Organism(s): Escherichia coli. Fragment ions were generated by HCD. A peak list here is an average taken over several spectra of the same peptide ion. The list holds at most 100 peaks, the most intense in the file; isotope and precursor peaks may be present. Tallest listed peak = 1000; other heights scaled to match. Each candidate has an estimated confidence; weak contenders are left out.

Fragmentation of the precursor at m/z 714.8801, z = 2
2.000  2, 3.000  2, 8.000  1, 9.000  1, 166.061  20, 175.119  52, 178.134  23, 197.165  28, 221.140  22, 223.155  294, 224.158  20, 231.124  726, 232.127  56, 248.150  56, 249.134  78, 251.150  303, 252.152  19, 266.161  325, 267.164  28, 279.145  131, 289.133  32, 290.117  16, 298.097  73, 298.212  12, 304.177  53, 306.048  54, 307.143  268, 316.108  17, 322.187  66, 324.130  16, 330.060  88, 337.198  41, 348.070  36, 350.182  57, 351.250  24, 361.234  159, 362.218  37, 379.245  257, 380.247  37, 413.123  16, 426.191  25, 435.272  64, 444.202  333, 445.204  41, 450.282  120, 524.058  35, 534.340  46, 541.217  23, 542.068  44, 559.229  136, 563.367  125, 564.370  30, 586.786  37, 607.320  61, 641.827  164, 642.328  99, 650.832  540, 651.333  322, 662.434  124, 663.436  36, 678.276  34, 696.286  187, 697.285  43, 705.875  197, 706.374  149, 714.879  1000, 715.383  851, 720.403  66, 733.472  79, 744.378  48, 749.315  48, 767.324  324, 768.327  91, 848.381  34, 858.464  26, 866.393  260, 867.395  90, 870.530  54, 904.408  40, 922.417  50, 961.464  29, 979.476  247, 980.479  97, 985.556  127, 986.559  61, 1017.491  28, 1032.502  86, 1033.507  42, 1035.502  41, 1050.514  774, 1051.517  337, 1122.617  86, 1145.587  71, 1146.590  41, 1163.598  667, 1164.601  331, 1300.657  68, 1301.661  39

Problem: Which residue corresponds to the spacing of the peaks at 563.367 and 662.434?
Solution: The two peaks differ by 99.067; this matches valine (V), residue mass 99.068.

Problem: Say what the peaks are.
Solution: y2 +C[Carbamidomethyl]K 307.143 | y3 +H 444.202 | y4 +D 559.229 | y5 +H 696.286 | y6 +A 767.324 | y7 +V 866.393 | y8 +L 979.476 | y9 +A 1050.514 | y10 +I 1163.598 | y11 +H 1300.657 | y11²⁺ 650.832 | b2 +KH 266.161 | b3 +I 379.245 | b4 +A 450.282 | b5 +L 563.367 | b6 +V 662.434 | b7 +A 733.472 | b8 +H 870.530 | b9 +D 985.556 | b10 +H 1122.617 | b11²⁺ +C[Carbamidomethyl] 641.827 | y2-H2O 289.133 | y2-NH3 290.117 | y3-H2O 426.191 | y4-H2O 541.217 | y5-H2O 678.276 | y6-H2O 749.315 | y7-H2O 848.381 | y8-H2O 961.464 | y9-H2O 1032.502 | y10-H2O 1145.587 | b2-H2O 248.150 | b2-NH3 249.134 | b3-H2O 361.234 | b3-NH3 362.218 | a3 351.250 | p-H2O²⁺ 705.875 | p²⁺ 714.879 | internal-HI-CO 223.155 | internal-HI 251.150 | internal-HC[Carbamidomethyl] 298.097 | internal-IAL 298.212 | internal-HIA 322.187 | internal-AHD 324.130 | internal-DHC[Carbamidomethyl] 413.123 | internal-HIAL 435.272 | internal-HI-CO M+1 224.158 | internal-HI M+1 252.152 | b2 M+1 267.164 | b3 M+1 380.247 | y3 M+1 445.204 | b5 M+1 564.370 | b11²⁺ M+1 642.328 | y11²⁺ M+1 651.333 | b6 M+1 663.436 | y5 M+1 697.285 | p-H2O²⁺ M+1 706.374 | p²⁺ M+1 715.383 | y6 M+1 768.327 | y7 M+1 867.395 | y8 M+1 980.479 | b9 M+1 986.559 | y9-H2O M+1 1033.507 | y9 M+1 1051.517 | y10-H2O M+1 1146.590 | y10 M+1 1164.601 | y11 M+1 1301.661

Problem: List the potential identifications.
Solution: KHIALVAHDHC[Carbamidomethyl]K - 99%

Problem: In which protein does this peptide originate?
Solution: Methylglyoxal synthase (mgsA, P0A731), residues 12 to 23.

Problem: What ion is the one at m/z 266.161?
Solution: The signal at m/z 266.161 is annotated b2: the first 2 residues (KH), charge 1+.

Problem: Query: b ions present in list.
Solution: b2, b3, b4, b5, b6, b7, b8, b9, b10 and b11.

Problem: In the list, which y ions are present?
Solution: y2, y3, y4, y5, y6, y7, y8, y9, y10 and y11.